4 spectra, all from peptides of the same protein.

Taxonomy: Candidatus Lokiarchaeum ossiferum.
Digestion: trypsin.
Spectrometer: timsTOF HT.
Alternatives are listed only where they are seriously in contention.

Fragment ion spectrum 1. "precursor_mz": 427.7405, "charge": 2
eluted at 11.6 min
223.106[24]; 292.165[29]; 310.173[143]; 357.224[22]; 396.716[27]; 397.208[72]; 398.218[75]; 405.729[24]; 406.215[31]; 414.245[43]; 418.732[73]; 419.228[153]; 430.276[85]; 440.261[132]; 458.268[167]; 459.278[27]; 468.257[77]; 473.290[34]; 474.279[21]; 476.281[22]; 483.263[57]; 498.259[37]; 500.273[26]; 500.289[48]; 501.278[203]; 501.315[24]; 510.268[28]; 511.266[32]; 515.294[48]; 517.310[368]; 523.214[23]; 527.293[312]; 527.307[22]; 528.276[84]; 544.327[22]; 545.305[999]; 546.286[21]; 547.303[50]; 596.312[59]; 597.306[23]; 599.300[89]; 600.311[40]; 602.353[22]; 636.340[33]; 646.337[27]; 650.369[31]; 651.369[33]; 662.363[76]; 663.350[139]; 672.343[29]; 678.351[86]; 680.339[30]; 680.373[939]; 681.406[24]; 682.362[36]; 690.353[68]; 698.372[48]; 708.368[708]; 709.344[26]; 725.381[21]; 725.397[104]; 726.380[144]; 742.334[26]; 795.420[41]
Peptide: RVTTSYK
Confidence: 0.99
Could also be: nothing close
Peak annotations:
292.165	y2-H2O
310.173	y2
357.224	b3
397.208	y3
418.732	precursor-H2O^2
419.228	precursor-NH3^2
430.276	a4
440.261	b4-H2O
458.268	b4
498.259	y4
517.310	a5
527.293	b5-H2O
528.276	b5-NH3
545.305	b5
599.300	y5
680.373	a6
690.353	b6-H2O
698.372	y6
708.368	b6

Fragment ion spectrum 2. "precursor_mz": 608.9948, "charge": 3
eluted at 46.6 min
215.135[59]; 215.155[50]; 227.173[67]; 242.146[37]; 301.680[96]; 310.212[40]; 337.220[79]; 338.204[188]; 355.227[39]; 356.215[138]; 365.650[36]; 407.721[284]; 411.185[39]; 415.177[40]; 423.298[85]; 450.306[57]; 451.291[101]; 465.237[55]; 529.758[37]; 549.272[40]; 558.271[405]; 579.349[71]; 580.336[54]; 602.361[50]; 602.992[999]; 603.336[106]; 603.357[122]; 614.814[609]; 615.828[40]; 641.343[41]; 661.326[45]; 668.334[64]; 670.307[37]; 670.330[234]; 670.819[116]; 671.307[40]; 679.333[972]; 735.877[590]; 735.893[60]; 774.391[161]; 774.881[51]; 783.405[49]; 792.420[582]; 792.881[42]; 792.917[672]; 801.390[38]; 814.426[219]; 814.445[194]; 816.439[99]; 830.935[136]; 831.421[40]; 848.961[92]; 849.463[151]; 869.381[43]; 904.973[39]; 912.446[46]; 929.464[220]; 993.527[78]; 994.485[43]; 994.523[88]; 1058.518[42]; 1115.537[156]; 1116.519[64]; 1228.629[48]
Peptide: QLLIELGEDPDREGLK
Confidence: 0.99
Could also be: nothing close
Peak annotations:
242.146	b2
301.680	y5^2
337.220	b3-H2O
338.204	b3-NH3
355.227	b3
407.721	y7^2
450.306	b4-H2O
451.291	b4-NH3
465.237	y8^2
529.758	y9^2
549.272	y10-H2O^2
558.271	y10^2
579.349	b5-H2O
580.336	b5-NH3
602.361	y5
602.992	precursor-H2O^3
614.814	y11^2
668.334	internal-PDREGL
670.330	y12-H2O^2
670.819	y12-NH3^2
679.333	y12^2
735.877	y13^2
774.391	b14-H2O^2
774.881	b14-NH3^2
783.405	b14^2
792.420	y14^2
792.917	y14^2 13C
814.445	y7
830.935	b15-H2O^2
831.421	b15-NH3^2
848.961	y15^2
849.463	y15^2 13C
912.446	y8-NH3
929.464	y8
993.527	b9-H2O
994.523	b9-NH3
1058.518	y9
1115.537	y10
1228.629	y11

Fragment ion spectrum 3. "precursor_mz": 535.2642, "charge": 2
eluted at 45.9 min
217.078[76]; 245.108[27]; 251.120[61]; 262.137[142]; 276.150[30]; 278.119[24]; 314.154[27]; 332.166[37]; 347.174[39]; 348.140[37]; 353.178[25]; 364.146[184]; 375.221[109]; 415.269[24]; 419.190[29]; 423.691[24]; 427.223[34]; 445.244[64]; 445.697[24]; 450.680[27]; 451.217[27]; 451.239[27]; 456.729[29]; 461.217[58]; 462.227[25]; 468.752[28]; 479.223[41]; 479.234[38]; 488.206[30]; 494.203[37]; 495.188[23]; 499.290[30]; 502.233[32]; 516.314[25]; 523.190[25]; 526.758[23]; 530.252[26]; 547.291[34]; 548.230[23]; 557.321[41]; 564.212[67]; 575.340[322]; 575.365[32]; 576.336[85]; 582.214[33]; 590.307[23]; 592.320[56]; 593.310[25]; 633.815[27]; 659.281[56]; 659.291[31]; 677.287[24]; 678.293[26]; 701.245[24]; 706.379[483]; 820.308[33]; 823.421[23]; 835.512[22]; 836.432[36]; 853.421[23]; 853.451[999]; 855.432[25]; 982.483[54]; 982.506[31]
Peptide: SEFMSLIKD
Confidence: 0.99
Could also be: nothing close
Peak annotations:
217.078	b2
245.108	y2-NH3
262.137	y2
364.146	b3
375.221	y3
427.223	y7^2
445.244	internal-MSLI
468.752	b8^2
495.188	b4
526.758	precursor-NH3^2
557.321	y5-H2O
564.212	b5-H2O
575.340	y5
582.214	b5
677.287	b6-H2O
706.379	y6
836.432	y7-NH3
853.451	y7
982.483	y8

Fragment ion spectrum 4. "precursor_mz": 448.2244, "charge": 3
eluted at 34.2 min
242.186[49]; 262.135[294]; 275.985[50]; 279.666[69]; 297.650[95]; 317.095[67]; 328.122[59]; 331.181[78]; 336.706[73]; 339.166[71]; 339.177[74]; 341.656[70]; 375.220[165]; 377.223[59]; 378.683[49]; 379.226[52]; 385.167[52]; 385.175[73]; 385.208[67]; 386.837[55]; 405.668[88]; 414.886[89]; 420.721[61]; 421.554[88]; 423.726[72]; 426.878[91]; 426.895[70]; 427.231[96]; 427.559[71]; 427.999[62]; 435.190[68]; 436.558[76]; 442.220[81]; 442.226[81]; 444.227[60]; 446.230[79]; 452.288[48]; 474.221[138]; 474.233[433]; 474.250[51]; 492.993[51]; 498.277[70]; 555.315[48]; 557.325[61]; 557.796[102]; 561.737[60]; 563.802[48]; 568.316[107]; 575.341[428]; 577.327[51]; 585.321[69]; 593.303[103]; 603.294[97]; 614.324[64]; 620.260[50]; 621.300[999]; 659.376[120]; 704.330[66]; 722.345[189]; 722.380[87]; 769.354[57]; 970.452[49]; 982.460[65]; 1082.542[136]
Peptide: TRSEFM[Oxidation]SLIKD
Confidence: 0.99
Could also be: nothing close
Peak annotations:
242.186	internal-IK
262.135	y2
279.666	y5-NH3^2
375.220	y3
426.895	precursor-CH4SO^3
427.231	precursor-CH4SO^3 13C
442.226	precursor-H2O^3
474.233	b4
557.325	y5-H2O
575.341	y5
593.303	a5
603.294	b5-H2O
621.300	b5
722.380	y6

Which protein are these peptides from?
GTP cyclohydrolase 1 (folE, A0ABY6HWY0).

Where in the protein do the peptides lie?
QLLIELGEDPDREGLK (7-22), RVTTSYK (27-33), TRSEFMSLIKD (170-180), SEFMSLIKD (172-180).

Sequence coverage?
The covered part amounts to 34 of 180 residues (19%).